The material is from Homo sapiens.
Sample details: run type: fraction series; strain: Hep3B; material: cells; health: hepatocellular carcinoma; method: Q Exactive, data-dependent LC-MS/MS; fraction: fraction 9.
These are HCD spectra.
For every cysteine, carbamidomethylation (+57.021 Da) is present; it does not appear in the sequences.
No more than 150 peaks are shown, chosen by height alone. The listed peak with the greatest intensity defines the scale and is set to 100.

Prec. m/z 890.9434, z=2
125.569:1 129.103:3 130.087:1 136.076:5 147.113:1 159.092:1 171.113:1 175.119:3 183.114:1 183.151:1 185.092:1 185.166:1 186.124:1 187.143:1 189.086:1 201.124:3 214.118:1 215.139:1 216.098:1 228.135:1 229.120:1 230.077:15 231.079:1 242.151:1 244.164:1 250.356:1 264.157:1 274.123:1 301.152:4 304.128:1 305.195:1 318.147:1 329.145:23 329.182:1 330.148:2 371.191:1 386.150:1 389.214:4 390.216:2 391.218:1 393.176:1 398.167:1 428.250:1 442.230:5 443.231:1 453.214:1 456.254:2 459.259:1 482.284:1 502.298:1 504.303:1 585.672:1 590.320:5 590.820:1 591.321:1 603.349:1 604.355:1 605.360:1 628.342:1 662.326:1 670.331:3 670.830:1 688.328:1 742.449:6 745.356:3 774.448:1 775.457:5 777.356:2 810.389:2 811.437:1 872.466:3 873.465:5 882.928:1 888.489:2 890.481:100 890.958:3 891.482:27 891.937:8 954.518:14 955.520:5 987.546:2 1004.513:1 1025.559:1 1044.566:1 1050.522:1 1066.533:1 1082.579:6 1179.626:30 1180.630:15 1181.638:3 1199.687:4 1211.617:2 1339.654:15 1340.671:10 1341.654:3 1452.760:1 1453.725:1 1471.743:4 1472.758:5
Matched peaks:
| m/z | ion |
|---|---|
| 175.12 | y(1) |
| 186.12 | int(NV-CO) |
| 214.12 | int(NV) |
| 230.08 | b(2) |
| 231.08 | b(2)+i |
| 274.12 | int(IC) |
| 301.15 | a(3) |
| 329.15 | b(3) |
| 330.15 | b(3)+i |
| 386.15 | int(CPGA) |
| 442.23 | b(4) |
| 443.23 | b(4)+i |
| 482.28 | y(4) |
| 590.32 | y(11)²⁺ |
| 590.82 | y(11)²⁺+i |
| 591.32 | y(11)²⁺+2i |
| 670.33 | y(12)²⁺ |
| 670.83 | y(12)²⁺+i |
| 742.45 | y(6) |
| 745.36 | b(14)-H2O²⁺ |
| 954.52 | y(8) |
| 955.52 | y(8)+i |
| 1025.56 | y(9) |
| 1082.58 | y(10) |
| 1179.63 | y(11) |
| 1180.63 | y(11)+i |
| 1181.64 | y(11)+2i |
| 1339.65 | y(12) |
| 1452.76 | y(13) |
Best hit: DNVICPGAPDFLAHVR (prob. 0.99)
Mods: only the fixed ones | Chemical formula: C78H121N23O23S | Calculated mass: 1779.8726 Da | Precursor mass error: -0.2 ppm | Matched intensity: 41% | Bonds covered: 10 of 15 | Protein match: Catechol O-methyltransferase (COMT, P21964) | Location: 219-234 | Protein's organism: Homo sapiens | Order not shown by the fragments: D1-N2, P9-D10, F11-L12, A13-V15